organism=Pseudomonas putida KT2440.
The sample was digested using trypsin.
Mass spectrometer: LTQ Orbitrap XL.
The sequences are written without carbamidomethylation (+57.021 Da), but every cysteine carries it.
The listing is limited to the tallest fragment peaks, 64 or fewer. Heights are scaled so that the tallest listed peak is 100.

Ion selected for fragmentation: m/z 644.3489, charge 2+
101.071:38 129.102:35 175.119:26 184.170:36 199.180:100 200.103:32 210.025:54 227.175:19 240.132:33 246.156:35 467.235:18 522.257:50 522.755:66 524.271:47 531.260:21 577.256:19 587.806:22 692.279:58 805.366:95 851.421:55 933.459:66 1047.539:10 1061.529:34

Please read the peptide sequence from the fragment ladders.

Given a precursor m/z of 644.3489 and a charge of 2+, the neutral mass equals 1286.683 Da.

From the C-terminus, the y series, with water plus one proton (19.018) as its origin:
y1 175.119: +156.101 = R
y2 246.156: +71.037 = A
y? 577.256: +331.100 = unidentified residues
y? 692.279: +115.023 = D
y? 805.366: +113.087 = L/I
y? 933.459: +128.093 = K
y? 1061.529: +128.070 = Q
End of the y ladder to MH+: 226.16 = a mass that would fit L/I + L/I

These singly charged ions give only part of the sequence: [gap 226.16]QKLD[gap 331.100]AR. L is written for L/I.

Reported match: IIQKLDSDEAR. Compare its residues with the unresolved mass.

Gap 226.16 -> II (226.168)
Gap 331.100 -> SDE (331.102)
Whole peptide: calculated 1286.683 Da, measured 1286.683.

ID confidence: 0.99
Fragment annotation: 101.071 = imm Q, 175.119 = y1, 199.180 = a2, 227.175 = b2, 246.156 = y2, 467.235 = y8++, 522.257 = y9-H2O++, 522.755 = y9-NH3++, 531.260 = y9++, 577.256 = y5, 587.806 = y10++, 692.279 = y6, 805.366 = y7, 933.459 = y8, 1061.529 = y9